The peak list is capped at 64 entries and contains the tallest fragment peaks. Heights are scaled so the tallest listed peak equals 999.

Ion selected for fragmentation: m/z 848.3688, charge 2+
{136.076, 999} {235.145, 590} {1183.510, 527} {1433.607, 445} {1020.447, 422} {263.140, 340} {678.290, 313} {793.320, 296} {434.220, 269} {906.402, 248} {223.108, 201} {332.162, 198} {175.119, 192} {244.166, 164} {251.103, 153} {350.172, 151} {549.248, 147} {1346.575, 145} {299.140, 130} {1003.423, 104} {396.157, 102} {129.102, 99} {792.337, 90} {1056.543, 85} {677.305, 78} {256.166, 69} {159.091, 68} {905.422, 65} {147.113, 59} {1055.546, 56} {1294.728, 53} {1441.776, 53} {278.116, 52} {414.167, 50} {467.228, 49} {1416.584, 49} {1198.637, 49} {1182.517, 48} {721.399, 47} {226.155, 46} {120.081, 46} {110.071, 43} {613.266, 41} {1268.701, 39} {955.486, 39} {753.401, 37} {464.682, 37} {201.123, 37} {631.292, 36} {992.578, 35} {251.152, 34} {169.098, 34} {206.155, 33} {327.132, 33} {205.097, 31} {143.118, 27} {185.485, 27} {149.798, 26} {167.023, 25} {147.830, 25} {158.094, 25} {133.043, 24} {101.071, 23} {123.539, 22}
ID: VYSYYNLDEN(deam)C(cam)VR 99%
PTMs: deamidation on N10 and carbamidomethylation on C11
Monoisotopic mass: 1694.7246 Da
Error: -0.9 ppm
Matched intensity: 75%
Backbone bonds with an ion: 10 of 12
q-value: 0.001
Taxon: Zalophus californianus
Precursor neutral mass: 1694.723 Da
Order not fixed by the main ion series: V1-Y2, C11-V12
Peak identities: y1 at 175.119; y3 at 434.220; y4 at 549.248; y5 at 678.290; y6 at 793.320; y7 at 906.402; y8 at 1020.447; y9 at 1183.510; y10 at 1346.575; y11 at 1433.607; b2 at 263.140; b3 at 350.172; y1-NH3 at 158.094; y8-NH3 at 1003.423; y11-NH3 at 1416.584; b3-H2O at 332.162; a2 at 235.145; internal YS-CO at 223.108; internal YS at 251.103; internal YN at 278.116; internal YSY-H2O at 396.157; internal YSY at 414.167; imm C(cam) at 133.043; imm Y at 136.076

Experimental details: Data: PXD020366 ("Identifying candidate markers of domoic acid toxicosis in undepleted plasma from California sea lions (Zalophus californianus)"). Source species: Zalophus californianus. Experimental condition: material: plasma, undepleted. Proteolysis was carried out with trypsin. For these measurements the instrument was Orbitrap Fusion Lumos.